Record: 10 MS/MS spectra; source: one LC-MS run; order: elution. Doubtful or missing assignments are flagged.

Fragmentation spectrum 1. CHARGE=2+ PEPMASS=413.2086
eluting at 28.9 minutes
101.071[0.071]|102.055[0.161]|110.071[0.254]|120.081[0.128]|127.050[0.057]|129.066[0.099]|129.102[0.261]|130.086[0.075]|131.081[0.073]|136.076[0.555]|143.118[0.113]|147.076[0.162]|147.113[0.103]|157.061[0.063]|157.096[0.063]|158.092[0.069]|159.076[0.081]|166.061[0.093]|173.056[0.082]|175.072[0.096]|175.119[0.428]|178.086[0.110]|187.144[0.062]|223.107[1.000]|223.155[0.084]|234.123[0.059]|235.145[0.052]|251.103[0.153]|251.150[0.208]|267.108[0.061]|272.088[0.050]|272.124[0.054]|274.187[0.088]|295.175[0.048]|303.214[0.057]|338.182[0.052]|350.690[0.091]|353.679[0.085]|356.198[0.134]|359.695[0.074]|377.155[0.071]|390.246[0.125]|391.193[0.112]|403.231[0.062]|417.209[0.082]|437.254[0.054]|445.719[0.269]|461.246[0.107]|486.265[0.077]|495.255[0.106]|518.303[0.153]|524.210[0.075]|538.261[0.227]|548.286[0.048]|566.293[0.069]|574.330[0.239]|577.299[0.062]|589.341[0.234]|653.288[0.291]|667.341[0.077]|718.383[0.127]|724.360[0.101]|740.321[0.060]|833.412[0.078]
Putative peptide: TGTT[Formyl]VYR
Assignment confidence: highly likely, 85%
Bond coverage: 6 of 6
Taxon: Mus musculus
Neutral mass: 824.403 Da
Stretches of unproven order: none
Explained peaks: {"131.081": "a2", "136.076": "immonium Y", "158.092": "y1-NH3", "159.076": "b2", "175.119": "y1", "338.182": "y2", "353.679": "y6-H2O++", "437.254": "y3", "548.286": "y4-H2O", "566.293": "y4", "667.341": "y5", "724.360": "y6"}

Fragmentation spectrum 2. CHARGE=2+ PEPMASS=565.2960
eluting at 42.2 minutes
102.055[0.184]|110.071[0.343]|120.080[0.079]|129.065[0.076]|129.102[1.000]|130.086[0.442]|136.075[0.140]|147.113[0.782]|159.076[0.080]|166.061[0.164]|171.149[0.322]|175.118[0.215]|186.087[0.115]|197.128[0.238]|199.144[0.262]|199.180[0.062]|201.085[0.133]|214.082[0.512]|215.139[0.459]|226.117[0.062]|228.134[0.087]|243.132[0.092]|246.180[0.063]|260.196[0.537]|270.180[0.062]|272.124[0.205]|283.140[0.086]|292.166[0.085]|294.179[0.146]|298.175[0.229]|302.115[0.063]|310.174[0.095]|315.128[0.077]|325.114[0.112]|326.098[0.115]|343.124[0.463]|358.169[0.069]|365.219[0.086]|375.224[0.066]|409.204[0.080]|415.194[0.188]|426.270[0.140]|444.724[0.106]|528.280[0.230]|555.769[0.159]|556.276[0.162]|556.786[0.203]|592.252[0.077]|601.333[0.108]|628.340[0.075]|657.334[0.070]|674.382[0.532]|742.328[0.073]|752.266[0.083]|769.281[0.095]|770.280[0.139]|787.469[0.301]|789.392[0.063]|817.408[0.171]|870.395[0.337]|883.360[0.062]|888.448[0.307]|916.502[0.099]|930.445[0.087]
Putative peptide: [Formyl]-NAEIGNKDIK
Assignment confidence: more likely than not, 80%
Neutral mass: 1128.577 Da
Explained peaks: {"102.055": "immonium E", "129.102": "y1-H2O", "130.086": "y1-NH3", "147.113": "y1", "186.087": "a2", "214.082": "b2", "260.196": "y2", "315.128": "a3", "325.114": "b3-H2O", "326.098": "b3-NH3", "343.124": "b3", "358.169": "internal NKD", "375.224": "y3", "415.194": "internal GNKD", "556.786": "precursor-NH3++", "674.382": "y6", "787.469": "y7", "870.395": "b8", "916.502": "y8"}

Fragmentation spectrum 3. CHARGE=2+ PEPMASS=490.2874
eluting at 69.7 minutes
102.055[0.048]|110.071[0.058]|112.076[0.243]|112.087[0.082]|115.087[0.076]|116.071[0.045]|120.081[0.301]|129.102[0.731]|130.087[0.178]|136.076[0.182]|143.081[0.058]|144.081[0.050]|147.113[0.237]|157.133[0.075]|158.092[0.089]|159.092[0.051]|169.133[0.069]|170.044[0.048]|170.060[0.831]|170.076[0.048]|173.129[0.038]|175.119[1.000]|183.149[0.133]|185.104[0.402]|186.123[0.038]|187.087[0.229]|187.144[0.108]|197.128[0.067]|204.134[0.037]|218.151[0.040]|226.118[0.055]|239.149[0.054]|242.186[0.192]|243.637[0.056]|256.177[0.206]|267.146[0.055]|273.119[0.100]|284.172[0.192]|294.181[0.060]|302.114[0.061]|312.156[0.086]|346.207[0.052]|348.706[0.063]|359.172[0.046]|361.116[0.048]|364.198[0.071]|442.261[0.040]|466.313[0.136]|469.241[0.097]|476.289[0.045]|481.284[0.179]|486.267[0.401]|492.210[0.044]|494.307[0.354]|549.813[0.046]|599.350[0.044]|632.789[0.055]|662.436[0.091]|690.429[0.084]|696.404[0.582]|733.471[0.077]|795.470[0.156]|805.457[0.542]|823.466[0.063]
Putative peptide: [Formyl]-RVPIPVDR
Assignment confidence: highly likely, 90%
Bond coverage: 6 of 7
Taxon: Mus musculus
Neutral mass: 978.560 Da
Stretches of unproven order: P5-V6
Explained peaks: {"112.087": "immonium R-NH3", "158.092": "y1-NH3", "169.133": "internal VP-CO", "175.119": "y1", "185.104": "b1", "197.128": "internal VP", "243.637": "y4++", "256.177": "a2", "267.146": "b2-NH3", "273.119": "y2-NH3", "284.172": "b2", "312.156": "internal PVD", "348.706": "y6++", "364.198": "b3-NH3", "466.313": "a4", "469.241": "y4-NH3", "481.284": "precursor-H2O++", "486.267": "y4", "494.307": "b4", "599.350": "y5", "662.436": "a6", "690.429": "b6", "696.404": "y6", "795.470": "y7", "805.457": "b7"}

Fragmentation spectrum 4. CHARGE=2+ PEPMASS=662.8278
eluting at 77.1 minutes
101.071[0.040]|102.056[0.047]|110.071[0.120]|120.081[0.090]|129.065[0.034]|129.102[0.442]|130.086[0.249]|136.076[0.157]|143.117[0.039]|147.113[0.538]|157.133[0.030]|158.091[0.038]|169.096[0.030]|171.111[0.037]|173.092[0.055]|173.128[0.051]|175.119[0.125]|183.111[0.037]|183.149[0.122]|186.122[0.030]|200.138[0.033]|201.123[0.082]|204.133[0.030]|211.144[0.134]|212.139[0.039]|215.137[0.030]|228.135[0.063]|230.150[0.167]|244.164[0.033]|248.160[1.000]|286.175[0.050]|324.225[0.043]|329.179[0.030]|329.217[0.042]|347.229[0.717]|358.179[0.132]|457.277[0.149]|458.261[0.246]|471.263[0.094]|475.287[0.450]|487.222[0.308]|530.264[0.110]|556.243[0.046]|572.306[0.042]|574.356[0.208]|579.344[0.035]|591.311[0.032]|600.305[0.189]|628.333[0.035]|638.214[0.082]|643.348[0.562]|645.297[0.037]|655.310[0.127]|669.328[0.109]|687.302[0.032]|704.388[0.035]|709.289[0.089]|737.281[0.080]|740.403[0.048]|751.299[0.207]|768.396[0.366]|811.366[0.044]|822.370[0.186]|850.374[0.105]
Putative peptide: LPLM[Oxidation]EC[Trioxidation]VQVTK
Assignment confidence: highly likely, 90%
Bond coverage: 9 of 10
Neutral mass: 1323.641 Da
Stretches of unproven order: L1-P2
Explained peaks: {"101.071": "immonium Q", "102.056": "immonium E", "129.102": "y1-H2O", "130.086": "y1-NH3", "147.113": "y1", "173.128": "internal VT-CO", "183.111": "internal VT-H2O", "183.149": "a2", "200.138": "internal VQ-CO", "201.123": "internal VT", "211.144": "b2", "228.135": "internal VQ", "230.150": "y2-H2O", "248.160": "y2", "324.225": "b3", "329.217": "y3-H2O", "347.229": "y3", "358.179": "internal PLM[Oxidation]", "457.277": "y4-H2O", "458.261": "y4-NH3", "471.263": "b4", "475.287": "y4", "487.222": "internal PLM[Oxidation]E", "574.356": "y5", "600.305": "b5", "638.214": "internal PLM[Oxidation]EC[Trioxidation]", "687.302": "b6-CH4SO", "737.281": "internal PLM[Oxidation]EC[Trioxidation]V", "751.299": "b6", "822.370": "a7", "850.374": "b7"}

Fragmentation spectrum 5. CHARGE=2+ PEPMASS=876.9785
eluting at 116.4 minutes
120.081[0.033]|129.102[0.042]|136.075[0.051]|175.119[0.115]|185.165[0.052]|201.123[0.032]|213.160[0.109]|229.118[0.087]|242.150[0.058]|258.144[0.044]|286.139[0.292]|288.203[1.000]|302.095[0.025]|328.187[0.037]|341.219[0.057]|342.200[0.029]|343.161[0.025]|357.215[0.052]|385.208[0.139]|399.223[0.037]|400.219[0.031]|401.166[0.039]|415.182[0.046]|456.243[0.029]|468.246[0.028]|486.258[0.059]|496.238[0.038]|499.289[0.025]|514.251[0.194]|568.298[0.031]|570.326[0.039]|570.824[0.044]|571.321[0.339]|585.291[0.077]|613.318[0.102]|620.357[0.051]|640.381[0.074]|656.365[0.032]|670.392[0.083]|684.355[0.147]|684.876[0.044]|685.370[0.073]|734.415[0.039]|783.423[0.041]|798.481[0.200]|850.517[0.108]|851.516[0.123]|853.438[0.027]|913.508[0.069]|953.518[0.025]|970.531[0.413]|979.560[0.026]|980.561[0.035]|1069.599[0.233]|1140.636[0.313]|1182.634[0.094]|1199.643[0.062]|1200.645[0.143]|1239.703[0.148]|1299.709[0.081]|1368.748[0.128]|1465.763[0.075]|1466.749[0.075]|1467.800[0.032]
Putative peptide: GDIVEVAVGDKVPADIR
Assignment confidence: about even, 50%
Next best: GDIVEVAVGDKVPADLR (about even, 50%)
Leucine and isoleucine cannot be told apart here.
Neutral mass: 1751.942 Da
Explained peaks for the leading candidate: {"175.119": "y1", "185.165": "internal IV-CO", "201.123": "internal DI-CO", "213.160": "internal IV", "229.118": "internal DI", "258.144": "a3", "286.139": "b3", "288.203": "y2", "328.187": "internal DIV", "342.200": "internal IVE", "343.161": "internal AVGD", "357.215": "a4", "385.208": "b4", "399.223": "internal VEVA", "400.219": "internal VGDK", "486.258": "a5", "496.238": "b5-H2O", "514.251": "b5", "570.824": "y11++", "571.321": "y5", "613.318": "b6", "620.357": "y12++", "656.365": "a7", "670.392": "y6", "684.355": "b7", "684.876": "y13++", "734.415": "y14++", "783.423": "b8", "798.481": "y7", "913.508": "y8", "970.531": "y9", "1069.599": "y10", "1140.636": "y11", "1182.634": "b12", "1239.703": "y12", "1368.748": "y13", "1465.763": "b15"}

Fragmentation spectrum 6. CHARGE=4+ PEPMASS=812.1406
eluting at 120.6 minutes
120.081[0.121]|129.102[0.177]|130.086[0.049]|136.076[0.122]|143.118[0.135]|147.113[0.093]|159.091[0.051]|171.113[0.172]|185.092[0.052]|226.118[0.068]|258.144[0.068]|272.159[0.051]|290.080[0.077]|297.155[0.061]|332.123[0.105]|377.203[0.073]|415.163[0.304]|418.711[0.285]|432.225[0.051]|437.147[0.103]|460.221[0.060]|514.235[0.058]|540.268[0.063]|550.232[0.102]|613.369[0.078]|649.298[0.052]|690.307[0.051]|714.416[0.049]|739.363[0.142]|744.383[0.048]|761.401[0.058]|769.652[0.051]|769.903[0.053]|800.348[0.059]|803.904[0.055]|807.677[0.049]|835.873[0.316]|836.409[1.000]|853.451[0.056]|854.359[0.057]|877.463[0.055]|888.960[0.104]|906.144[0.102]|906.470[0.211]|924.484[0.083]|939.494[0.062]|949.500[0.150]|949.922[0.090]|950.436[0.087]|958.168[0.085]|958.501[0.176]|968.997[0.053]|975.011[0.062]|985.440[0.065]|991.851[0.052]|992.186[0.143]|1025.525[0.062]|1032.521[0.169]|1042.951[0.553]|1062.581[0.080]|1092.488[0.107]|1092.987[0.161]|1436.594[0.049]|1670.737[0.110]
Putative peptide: no reliable match
Neutral mass: 3244.533 Da

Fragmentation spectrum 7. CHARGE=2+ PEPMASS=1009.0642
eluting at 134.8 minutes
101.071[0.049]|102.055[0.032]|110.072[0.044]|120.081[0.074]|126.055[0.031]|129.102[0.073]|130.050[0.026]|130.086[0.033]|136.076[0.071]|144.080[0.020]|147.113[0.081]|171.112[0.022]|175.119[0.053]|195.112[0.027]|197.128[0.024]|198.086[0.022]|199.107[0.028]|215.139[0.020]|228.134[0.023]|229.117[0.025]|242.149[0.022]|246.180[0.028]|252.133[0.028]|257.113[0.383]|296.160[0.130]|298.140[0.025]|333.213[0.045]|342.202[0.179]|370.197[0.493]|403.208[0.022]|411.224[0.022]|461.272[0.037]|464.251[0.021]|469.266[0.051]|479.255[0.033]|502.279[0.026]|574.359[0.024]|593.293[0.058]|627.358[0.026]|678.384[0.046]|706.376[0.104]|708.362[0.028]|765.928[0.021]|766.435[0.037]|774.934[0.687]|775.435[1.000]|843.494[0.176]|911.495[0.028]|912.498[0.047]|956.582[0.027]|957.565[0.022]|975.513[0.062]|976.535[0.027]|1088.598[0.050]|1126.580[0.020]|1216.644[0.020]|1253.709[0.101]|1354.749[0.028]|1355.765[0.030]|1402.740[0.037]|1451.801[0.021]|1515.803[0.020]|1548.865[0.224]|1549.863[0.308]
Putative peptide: [Formyl]-VELVPPTPAEIPTAIQSVK
Assignment confidence: highly likely, 85%
Bond coverage: 13 of 18
Taxon: Mus musculus
Neutral mass: 2016.114 Da
Stretches of unproven order: V1-E2, P8-E10, P12-A14
Explained peaks: {"101.071": "immonium Q", "102.055": "immonium E", "129.102": "y1-H2O", "130.086": "y1-NH3", "147.113": "y1", "171.112": "internal PT-CO", "195.112": "internal PP", "197.128": "internal VP", "199.107": "internal PT", "229.117": "a2", "242.149": "internal IQ", "246.180": "y2", "257.113": "b2", "296.160": "internal PPT", "298.140": "internal PAE", "333.213": "y3", "342.202": "a3", "370.197": "b3", "411.224": "internal PAEI", "461.272": "y4", "464.251": "internal PPTPA", "469.266": "b4", "574.359": "y5", "593.293": "internal PPTPAE", "627.358": "y12++", "765.928": "y15-H2O++", "766.435": "y15-H2O++ isotope", "774.934": "y15++", "775.435": "y15++ isotope", "843.494": "y8", "956.582": "y9", "1253.709": "y12", "1354.749": "y13", "1451.801": "y14", "1548.865": "y15", "1549.863": "y15 isotope"}

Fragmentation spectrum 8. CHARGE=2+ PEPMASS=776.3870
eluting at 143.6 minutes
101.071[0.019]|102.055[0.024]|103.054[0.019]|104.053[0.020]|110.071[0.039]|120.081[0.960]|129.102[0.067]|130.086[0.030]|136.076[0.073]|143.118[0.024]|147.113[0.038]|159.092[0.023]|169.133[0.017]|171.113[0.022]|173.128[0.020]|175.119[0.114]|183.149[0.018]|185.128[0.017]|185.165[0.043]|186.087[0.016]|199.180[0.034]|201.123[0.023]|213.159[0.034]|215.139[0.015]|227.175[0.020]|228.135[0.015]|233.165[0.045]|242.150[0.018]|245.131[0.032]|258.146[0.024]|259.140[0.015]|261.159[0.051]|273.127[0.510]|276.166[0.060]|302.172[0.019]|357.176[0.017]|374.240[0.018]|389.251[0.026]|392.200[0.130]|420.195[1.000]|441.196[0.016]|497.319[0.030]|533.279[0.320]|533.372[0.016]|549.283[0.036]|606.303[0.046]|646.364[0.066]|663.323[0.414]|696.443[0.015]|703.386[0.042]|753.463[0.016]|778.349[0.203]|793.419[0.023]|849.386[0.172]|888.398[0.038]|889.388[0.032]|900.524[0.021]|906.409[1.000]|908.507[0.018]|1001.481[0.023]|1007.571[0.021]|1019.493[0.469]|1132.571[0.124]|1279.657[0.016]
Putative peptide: [Formyl]-MLFLLGADGGC[Carbamidomethyl]ITR
Assignment confidence: highly likely, 90%
Bond coverage: 12 of 13
Taxon: Mus musculus
Neutral mass: 1550.759 Da
Stretches of unproven order: M1-L2
Explained peaks: {"104.053": "immonium M", "120.081": "immonium F", "143.118": "internal LG-CO", "171.113": "internal LG", "175.119": "y1", "199.180": "internal LL-CO", "215.139": "internal IT", "227.175": "internal LL", "233.165": "internal LF-CO", "242.150": "internal LGA", "245.131": "a2", "259.140": "y2-NH3", "261.159": "internal LF", "273.127": "b2", "276.166": "y2", "357.176": "internal LGAD", "389.251": "y3", "392.200": "a3", "420.195": "b3", "533.279": "b4", "549.283": "y4", "606.303": "y5", "646.364": "b5", "663.323": "y6", "703.386": "b6", "778.349": "y7", "849.386": "y8", "888.398": "y9-H2O", "889.388": "y9-NH3", "906.409": "y9", "1001.481": "y10-H2O", "1019.493": "y10", "1132.571": "y11", "1279.657": "y12"}

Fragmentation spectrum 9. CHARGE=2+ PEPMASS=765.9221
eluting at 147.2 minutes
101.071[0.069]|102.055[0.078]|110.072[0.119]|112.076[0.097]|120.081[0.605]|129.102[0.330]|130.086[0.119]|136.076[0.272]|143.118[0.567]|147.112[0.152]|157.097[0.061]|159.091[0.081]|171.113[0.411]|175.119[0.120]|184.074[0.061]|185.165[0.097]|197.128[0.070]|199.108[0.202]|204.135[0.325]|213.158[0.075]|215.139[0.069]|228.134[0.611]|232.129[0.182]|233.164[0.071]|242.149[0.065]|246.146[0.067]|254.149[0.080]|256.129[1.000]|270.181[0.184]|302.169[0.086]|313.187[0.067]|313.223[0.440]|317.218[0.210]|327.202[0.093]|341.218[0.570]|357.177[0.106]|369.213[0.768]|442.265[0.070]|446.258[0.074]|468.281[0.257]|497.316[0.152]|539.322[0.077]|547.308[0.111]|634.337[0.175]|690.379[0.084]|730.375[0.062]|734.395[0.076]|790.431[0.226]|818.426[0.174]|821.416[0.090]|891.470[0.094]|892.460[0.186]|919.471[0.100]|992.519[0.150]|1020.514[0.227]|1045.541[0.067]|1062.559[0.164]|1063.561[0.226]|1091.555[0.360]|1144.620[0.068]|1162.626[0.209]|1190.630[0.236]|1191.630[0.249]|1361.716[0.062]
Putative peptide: no reliable match
Neutral mass: 1529.830 Da

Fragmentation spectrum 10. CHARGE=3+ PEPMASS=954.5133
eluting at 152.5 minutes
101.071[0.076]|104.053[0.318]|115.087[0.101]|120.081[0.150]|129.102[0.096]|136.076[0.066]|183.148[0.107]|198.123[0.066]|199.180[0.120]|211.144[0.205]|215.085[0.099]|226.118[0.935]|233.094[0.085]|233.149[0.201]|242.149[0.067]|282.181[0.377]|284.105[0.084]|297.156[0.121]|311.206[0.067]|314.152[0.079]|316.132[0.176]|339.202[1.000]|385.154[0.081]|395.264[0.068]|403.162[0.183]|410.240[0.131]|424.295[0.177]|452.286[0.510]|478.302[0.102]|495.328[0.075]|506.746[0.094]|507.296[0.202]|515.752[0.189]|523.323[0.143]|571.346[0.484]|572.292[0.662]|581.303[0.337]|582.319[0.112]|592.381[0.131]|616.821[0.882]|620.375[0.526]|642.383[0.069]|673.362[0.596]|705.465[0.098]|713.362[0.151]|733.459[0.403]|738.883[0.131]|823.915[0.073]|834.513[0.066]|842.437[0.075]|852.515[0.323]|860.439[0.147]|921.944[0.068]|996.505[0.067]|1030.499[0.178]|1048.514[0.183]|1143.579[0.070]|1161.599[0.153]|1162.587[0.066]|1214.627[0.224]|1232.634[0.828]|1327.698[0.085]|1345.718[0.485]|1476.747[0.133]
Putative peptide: [Formyl]-TKPNLMFSTLAIMSTMTLPLAPQLIT
Assignment confidence: less likely, 25%
Next best: T[Formyl]KPNLMFSTLAIMSTMTLPLAPQLIT (less likely, 5%)
The peaks do not settle the modification site.
Neutral mass: 2860.518 Da
Explained peaks for the leading candidate: {"101.071": "immonium Q", "104.053": "immonium M", "120.081": "immonium F", "183.148": "internal LP-CO", "211.144": "internal LP", "215.085": "internal TM-H2O", "226.118": "b4-H2O++", "233.094": "internal TM", "233.149": "y2", "242.149": "internal QL", "282.181": "internal PLA", "297.156": "internal APQ", "339.202": "internal PQL", "395.264": "internal LPLA", "410.240": "internal LAPQ", "452.286": "internal PQLI", "507.296": "internal PLAPQ", "515.752": "b9-H2O++", "571.346": "y5", "572.292": "b10-H2O++", "581.303": "b10++", "582.319": "b5", "616.821": "b11++", "620.375": "internal PLAPQL", "642.383": "y6", "673.362": "b12++", "713.362": "b6", "738.883": "b13++", "823.915": "b15-H2O++", "834.513": "y8-H2O", "852.515": "y8", "860.439": "b7", "996.505": "b18-H2O++", "1030.499": "b9-H2O", "1048.514": "b9", "1143.579": "b10-H2O", "1161.599": "b10", "1214.627": "b11-H2O", "1232.634": "b11", "1327.698": "b12-H2O", "1345.718": "b12", "1476.747": "b13"}

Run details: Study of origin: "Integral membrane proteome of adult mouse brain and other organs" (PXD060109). Source organism: Mus musculus. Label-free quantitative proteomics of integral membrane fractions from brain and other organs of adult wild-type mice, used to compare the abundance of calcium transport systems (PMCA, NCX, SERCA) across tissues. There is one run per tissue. Conditions of this sample: genotype: wild type; material: skeletal muscle; extract: integral membrane fraction (carbonate-extracted); time: adult. Protease used: trypsin.